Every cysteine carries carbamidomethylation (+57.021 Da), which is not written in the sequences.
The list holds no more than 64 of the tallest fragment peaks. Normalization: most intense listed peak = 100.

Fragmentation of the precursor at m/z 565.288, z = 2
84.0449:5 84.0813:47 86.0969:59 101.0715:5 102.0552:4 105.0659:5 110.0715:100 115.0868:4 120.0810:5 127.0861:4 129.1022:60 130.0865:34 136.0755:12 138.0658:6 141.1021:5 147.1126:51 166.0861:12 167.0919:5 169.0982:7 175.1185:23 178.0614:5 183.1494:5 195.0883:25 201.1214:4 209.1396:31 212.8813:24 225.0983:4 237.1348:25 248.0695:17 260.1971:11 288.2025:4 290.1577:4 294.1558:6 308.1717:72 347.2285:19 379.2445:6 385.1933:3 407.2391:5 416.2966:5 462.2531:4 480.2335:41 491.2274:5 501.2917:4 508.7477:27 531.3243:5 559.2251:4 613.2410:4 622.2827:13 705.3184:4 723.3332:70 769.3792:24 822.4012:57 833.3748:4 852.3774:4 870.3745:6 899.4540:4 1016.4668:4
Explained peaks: y_1 (147.11), y_2 (260.20), y_3 (347.23), y_4 (462.25), y_5 (622.28), y_6 (723.33), y_7 (822.40), y_8 2+ (480.23), y_9 2+ (508.75), b_3 (308.17), b_4 (407.24), b_8 (870.37), y_1-H2O (129.10), y_1-NH3 (130.09), y_6-H2O (705.32), b_3-H2O (290.16), a_4 (379.24), internal GH-CO (167.09), internal GH (195.09), internal VT (201.12), internal HV-CO (209.14), internal HV (237.13), internal GHV (294.16), immonium K-NH3 (84.08), immonium L/I (86.10), immonium H (110.07)
Assignment: LGHVTCDSLK (0.99)
PTMs: only the fixed ones
Chemical formula: C47H80N14O16S
Calculated mass: 1128.5597 Da
Bonds covered: 9 of 9
Protein match: Tyrosine--tRNA ligase (DPMN_053315, A0A9D4CL67)
Protein positions: 523-532
Taxon: Dreissena polymorpha
Observed mass: 1128.561 Da
Order not shown by the fragments: none

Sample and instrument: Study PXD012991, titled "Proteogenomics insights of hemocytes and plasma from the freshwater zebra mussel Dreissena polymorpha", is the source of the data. Species of origin: Dreissena polymorpha. Digestion: trypsin. MS instrument: Q Exactive.